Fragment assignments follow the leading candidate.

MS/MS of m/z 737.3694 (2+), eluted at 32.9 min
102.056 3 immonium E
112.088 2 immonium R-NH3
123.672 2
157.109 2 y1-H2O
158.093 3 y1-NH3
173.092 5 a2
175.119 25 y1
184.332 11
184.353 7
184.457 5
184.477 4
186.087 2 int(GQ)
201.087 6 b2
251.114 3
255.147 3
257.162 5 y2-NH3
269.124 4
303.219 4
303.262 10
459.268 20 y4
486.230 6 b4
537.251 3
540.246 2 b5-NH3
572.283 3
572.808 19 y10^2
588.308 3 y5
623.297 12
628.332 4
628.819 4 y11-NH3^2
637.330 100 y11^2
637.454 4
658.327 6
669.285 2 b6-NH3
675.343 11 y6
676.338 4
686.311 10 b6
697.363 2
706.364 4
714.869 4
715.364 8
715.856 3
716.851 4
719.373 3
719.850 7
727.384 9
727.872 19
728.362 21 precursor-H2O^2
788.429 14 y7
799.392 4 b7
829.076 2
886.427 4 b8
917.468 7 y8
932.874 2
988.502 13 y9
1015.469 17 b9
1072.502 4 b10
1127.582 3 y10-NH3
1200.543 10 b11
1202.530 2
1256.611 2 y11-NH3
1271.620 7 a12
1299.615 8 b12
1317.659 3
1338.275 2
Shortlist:
  AEERAELSEGQVR: 99%
Mods: none
Elemental formula: C59H100N20O24
Calculated monoisotopic mass: 1472.7219 Da
Matched intensity: 68%
Backbone bonds with an ion: 11 of 12
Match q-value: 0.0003
Observed mass: 1472.724 Da

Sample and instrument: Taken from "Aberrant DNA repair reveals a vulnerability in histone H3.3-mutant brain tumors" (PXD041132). The sample derives from Homo sapiens. Recorded for this sample: strain: U2OS; material: cells (histone gel bands from total extract). Digestion was done with trypsin. MS/MS on Q Exactive HF, fragmentation by HCD.